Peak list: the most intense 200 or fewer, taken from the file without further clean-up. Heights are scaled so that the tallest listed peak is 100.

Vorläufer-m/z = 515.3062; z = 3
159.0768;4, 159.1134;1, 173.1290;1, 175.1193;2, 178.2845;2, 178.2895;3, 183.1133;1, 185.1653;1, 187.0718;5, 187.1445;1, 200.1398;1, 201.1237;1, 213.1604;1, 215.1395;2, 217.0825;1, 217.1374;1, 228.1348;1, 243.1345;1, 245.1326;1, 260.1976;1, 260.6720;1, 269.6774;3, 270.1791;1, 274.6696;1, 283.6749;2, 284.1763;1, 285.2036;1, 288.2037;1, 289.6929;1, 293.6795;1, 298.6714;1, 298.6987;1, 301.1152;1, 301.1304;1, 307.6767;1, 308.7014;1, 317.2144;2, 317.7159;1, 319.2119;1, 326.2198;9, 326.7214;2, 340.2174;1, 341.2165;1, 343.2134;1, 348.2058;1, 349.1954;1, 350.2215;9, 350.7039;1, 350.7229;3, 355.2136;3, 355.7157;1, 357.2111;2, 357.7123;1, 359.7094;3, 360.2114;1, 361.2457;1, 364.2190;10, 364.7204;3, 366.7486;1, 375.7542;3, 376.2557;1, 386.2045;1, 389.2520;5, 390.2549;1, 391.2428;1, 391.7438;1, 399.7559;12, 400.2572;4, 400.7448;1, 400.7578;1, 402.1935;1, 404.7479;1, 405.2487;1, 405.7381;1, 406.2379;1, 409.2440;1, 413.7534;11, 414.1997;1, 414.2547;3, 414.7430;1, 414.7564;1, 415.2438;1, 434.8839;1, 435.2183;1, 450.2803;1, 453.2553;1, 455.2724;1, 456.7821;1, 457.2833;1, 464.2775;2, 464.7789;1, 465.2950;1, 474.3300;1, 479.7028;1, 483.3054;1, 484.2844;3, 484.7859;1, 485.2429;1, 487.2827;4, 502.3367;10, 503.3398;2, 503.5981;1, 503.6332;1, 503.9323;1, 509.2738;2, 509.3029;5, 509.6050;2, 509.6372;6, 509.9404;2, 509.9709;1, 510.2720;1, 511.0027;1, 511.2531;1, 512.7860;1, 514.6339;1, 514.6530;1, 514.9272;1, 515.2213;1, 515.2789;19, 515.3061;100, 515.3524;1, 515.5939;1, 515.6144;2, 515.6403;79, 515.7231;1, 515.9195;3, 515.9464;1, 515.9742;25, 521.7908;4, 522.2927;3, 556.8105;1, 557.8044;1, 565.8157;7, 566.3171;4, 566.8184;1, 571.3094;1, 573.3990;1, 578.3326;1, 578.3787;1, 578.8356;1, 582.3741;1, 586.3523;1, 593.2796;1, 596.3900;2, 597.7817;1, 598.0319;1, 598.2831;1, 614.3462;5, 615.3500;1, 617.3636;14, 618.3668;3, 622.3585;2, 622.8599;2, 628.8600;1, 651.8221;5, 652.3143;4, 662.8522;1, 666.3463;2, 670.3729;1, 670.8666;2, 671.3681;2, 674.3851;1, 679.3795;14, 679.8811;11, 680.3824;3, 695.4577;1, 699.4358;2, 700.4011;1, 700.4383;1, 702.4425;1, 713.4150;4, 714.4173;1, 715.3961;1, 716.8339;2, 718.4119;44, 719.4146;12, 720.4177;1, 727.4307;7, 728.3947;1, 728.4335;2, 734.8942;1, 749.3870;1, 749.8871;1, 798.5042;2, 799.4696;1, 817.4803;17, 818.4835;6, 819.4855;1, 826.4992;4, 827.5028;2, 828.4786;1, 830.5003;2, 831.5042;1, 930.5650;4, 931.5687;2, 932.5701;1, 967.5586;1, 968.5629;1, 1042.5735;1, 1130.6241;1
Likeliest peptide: RKPTMLVTDLTLR
Chance of being right: 0.99
Monoisotopic mass: 1542.8916 Da
Error: +3.4 ppm
Cleavages seen: 10 of 12
Protein: Catalase-peroxidase 1 (katG1, Q7A978)
Position in protein: 369-381
Organism: Escherichia coli
Precursor neutral mass: 1542.897 Da
Order not fixed by the main ion series: R1-K2, P3-T4
Interpreted peaks:
175.1193  y1
288.2037  y2
389.2520  y3
502.3367  y4
617.3636  y5
718.4119  y6
359.7094  y6^2
817.4803  y7
409.2440  y7^2
930.5650  y8
285.2036  b2
483.3054  b4
614.3462  b5
307.6767  b5^2
727.4307  b6
364.2190  b6^2
826.4992  b7
413.7534  b7^2
464.2775  b8^2
1042.5735  b9
521.7908  b9^2
578.3326  b10^2
628.8600  b11^2
700.4011  y6-H2O
350.7039  y6-H2O^2
799.4696  y7-H2O
456.7821  y8-H2O^2
465.2950  b4-H2O
298.6714  b5-H2O^2
355.2136  b6-H2O^2
404.7479  b7-H2O^2
455.2724  b8-H2O^2
512.7860  b9-H2O^2
586.3523  a5
699.4358  a6
798.5042  a7
509.3029  p-H2O^3
515.3061  p^3
173.1290  int(VT-CO)
183.1133  int(VT-H2O)
185.1653  int(LV-CO)
187.1445  int(LT-CO)
201.1237  int(VT)
213.1604  int(LV)
215.1395  int(LT)
217.0825  int(TD)
217.1374  int(ML-CO)
245.1326  int(ML)
355.7157  b6-H2O^2 isotope
360.2114  y6^2 isotope
364.7204  b6^2 isotope
390.2549  y3 isotope
405.2487  b7-H2O^2 isotope
414.2547  b7^2 isotope
414.7564  b7^2 2nd isotope
457.2833  y8-H2O^2 isotope
464.7789  b8^2 isotope
503.3398  y4 isotope
509.6372  p-H2O^3 isotope
509.9709  p-H2O^3 2nd isotope
522.2927  b9^2 isotope
578.8356  b10^2 isotope
615.3500  b5 isotope
618.3668  y5 isotope
700.4383  a6 isotope
719.4146  y6 isotope
720.4177  y6 2nd isotope
728.4335  b6 isotope
818.4835  y7 isotope
819.4855  y7 2nd isotope
827.5028  b7 isotope
931.5687  y8 isotope
932.5701  y8 2nd isotope

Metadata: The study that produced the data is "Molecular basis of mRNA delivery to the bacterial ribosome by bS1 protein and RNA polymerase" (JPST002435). In terms of species, the sample is from Escherichia coli. Experimental condition: fraction: peptide SEC fraction 10. Proteolytic enzyme: trypsin. Precursors were fragmented using HCD; instrument: Orbitrap Fusion Lumos.